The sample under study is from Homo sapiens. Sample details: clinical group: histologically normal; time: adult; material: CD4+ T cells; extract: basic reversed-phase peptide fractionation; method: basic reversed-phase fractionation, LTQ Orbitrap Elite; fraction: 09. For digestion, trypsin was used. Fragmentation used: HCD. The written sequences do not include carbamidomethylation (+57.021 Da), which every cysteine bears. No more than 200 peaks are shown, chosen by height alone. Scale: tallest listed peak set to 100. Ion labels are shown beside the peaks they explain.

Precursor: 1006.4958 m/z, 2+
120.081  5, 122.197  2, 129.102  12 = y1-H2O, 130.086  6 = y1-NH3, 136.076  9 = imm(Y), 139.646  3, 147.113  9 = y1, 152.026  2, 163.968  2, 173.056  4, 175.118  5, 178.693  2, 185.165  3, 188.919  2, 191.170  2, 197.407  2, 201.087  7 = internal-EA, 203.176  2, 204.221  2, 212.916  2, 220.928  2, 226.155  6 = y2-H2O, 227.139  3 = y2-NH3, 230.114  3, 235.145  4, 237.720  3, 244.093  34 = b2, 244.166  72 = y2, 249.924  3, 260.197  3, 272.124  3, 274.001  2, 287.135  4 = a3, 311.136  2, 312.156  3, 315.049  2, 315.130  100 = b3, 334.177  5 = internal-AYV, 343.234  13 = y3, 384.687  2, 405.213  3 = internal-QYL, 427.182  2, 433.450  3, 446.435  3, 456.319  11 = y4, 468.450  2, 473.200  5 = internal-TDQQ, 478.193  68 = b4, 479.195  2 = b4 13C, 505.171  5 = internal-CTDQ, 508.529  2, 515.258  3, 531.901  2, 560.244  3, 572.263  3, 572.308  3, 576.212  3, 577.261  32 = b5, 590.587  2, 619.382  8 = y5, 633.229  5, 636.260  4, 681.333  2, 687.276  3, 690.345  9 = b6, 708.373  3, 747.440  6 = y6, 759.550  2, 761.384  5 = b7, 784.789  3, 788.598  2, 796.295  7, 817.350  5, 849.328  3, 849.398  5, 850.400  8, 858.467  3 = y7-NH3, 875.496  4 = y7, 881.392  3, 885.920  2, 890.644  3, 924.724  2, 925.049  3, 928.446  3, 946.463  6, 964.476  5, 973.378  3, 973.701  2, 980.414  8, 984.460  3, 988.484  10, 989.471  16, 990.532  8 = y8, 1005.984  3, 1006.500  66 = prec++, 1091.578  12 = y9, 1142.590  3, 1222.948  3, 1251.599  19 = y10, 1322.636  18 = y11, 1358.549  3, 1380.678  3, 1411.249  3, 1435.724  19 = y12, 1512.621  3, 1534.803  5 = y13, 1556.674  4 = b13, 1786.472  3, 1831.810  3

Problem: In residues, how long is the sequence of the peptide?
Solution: Length: 17 residues.

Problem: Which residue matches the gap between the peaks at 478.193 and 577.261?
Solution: Observed difference: 99.068. Matching residue: valine (V). Residue mass: 99.068.

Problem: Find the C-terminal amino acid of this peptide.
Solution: Lysine, K.

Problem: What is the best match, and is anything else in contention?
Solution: {"(carb)-AEAYVLACTDQQYLVPK": "99%"}

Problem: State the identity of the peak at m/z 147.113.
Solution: The signal at m/z 147.113 corresponds to y1, namely the last residue (K), charge 1+.

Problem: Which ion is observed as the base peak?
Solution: That peak, m/z 315.130, is b3: the first 3 residues (AEA), charge 1+.

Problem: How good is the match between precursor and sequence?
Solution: The calculated value is m/z 1006.4933, and the resulting error is +2.5 ppm.

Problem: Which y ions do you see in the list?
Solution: y1, y2, y3, y4, y5, y6, y7, y8, y9, y10, y11, y12 and y13.